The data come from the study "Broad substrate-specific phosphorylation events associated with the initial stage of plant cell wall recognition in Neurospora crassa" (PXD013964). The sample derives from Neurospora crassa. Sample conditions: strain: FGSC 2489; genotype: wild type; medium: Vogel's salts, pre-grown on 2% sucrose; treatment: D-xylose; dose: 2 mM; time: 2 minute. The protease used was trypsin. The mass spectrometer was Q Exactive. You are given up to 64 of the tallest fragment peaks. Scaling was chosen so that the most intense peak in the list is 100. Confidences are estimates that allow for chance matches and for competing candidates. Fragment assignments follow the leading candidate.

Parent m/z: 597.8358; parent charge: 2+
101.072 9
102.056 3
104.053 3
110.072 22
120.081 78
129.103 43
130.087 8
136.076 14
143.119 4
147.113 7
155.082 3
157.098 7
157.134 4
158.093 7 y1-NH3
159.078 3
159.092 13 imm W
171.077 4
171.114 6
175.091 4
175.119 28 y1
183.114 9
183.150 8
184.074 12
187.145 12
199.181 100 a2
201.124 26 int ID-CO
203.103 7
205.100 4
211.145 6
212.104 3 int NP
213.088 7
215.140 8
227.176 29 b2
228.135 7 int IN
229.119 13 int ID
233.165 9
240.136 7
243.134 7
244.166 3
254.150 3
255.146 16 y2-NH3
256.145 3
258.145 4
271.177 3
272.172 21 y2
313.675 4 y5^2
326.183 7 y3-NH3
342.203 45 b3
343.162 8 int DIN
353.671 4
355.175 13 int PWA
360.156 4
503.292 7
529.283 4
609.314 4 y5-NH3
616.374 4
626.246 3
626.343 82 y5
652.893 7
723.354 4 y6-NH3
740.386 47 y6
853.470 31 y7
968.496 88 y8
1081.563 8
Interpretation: LIDINPWAPR (firm)
Modified residues: none; Formula: C56H87N15O14; Mass error: +1.1 ppm; Matched intensity: 62%; Protein: Cell division cycle protein 123 (NCU06497, Q7RYH8); Position in protein: 332-341; Species: Neurospora crassa